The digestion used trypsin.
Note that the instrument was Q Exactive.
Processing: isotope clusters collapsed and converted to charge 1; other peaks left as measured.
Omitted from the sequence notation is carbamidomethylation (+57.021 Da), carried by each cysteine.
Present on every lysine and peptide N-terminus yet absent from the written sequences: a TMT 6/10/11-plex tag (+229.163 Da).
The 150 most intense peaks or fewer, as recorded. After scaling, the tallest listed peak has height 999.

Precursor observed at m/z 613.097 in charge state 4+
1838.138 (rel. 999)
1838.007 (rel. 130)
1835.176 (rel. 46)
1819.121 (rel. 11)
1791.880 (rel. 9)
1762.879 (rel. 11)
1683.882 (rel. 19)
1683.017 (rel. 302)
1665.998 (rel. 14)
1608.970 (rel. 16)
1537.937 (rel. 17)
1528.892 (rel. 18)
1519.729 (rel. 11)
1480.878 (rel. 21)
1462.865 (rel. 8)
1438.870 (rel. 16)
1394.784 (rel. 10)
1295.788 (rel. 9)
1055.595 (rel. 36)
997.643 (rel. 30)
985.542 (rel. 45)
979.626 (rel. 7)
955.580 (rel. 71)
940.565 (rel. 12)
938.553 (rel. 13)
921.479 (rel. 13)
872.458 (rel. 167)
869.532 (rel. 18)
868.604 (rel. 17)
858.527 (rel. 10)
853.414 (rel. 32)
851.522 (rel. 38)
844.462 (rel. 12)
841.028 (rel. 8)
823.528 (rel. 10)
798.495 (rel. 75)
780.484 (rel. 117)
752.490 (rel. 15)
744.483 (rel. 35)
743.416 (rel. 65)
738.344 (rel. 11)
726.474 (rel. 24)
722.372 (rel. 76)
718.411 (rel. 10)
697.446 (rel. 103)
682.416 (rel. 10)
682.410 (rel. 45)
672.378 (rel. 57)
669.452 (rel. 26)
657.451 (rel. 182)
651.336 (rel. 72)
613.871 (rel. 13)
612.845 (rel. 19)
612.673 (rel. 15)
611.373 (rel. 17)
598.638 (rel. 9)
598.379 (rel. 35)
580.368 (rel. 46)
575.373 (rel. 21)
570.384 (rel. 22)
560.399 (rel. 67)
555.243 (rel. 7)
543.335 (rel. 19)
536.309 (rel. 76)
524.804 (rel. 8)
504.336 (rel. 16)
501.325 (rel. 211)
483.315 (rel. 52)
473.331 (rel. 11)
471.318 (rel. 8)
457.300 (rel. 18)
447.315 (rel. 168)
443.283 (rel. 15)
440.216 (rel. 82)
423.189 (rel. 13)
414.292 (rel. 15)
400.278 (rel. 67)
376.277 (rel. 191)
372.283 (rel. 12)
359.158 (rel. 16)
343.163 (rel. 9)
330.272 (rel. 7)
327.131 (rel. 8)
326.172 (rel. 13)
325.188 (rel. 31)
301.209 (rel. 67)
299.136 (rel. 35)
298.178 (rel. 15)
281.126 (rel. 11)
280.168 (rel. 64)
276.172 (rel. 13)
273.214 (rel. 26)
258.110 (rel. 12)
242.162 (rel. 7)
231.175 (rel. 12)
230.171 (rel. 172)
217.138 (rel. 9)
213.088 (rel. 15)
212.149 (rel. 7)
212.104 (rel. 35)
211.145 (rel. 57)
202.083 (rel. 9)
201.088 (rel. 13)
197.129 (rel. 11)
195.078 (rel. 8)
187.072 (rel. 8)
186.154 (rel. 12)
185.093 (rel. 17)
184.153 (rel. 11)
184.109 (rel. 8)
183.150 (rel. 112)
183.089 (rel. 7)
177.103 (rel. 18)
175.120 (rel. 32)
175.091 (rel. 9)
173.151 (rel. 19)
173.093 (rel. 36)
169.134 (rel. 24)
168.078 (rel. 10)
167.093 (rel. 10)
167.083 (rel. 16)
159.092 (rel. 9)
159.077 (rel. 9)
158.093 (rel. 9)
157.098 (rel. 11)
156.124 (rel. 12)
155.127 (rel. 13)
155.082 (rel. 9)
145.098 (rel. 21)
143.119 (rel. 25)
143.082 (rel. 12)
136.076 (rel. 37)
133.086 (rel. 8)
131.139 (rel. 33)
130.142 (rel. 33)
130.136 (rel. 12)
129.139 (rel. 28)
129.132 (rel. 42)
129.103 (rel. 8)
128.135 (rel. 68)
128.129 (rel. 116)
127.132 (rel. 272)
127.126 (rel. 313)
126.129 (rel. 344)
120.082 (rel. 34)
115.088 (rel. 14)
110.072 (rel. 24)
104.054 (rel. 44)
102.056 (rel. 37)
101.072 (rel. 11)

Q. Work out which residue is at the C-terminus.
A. Lysine (K).

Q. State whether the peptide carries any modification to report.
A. No modification to report.

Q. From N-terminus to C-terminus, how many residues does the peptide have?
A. 20 residues.

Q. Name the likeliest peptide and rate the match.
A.
1) AVTPVTAADPLNDPNSPLAK, 99%

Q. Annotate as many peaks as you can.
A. 126.129: tag reporter; 127.126: tag reporter; 127.132: tag reporter; 128.129: tag reporter; 128.135: tag reporter; 129.132: tag reporter; 129.139: tag reporter; 130.136: tag reporter; 130.142: tag reporter; 131.139: tag reporter; 230.171: tag ion; 231.175: tag ion 13C; 258.110: internal AAD; 273.214: a1+; 280.168: internal VTP-H2O; 281.126: internal PNS-H2O; 298.178: internal VTP; 299.136: internal PNS; 301.209: b1+; 325.188: internal PLN; 326.172: internal DPL; 327.131: internal NDP; 343.163: internal LND; 359.158: internal TAAD; 372.283: a2+; 376.277: y1+; 400.278: b2+; 440.216: internal DPLN; 447.315: y2+; 473.331: a3+; 483.315: b3-H2O+; 501.325: b3+; 560.399: y3+; 570.384: a4+; 580.368: b4-H2O+; 598.379: b4+; 657.451: y4+; 669.452: a5+; 697.446: b5+; 726.474: y5-H2O+; 744.483: y5+; 780.484: b6-H2O+; 798.495: b6+; 851.522: b7-H2O+; 858.527: y6+; 869.532: b7+; 938.553: y7-NH3+; 940.565: b8+; 955.580: y7+; 1055.595: b9+; 1394.784: y11+

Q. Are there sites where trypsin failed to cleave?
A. No site was missed.

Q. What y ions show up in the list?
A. y1, y2, y3, y4, y5, y6, y7 and y11.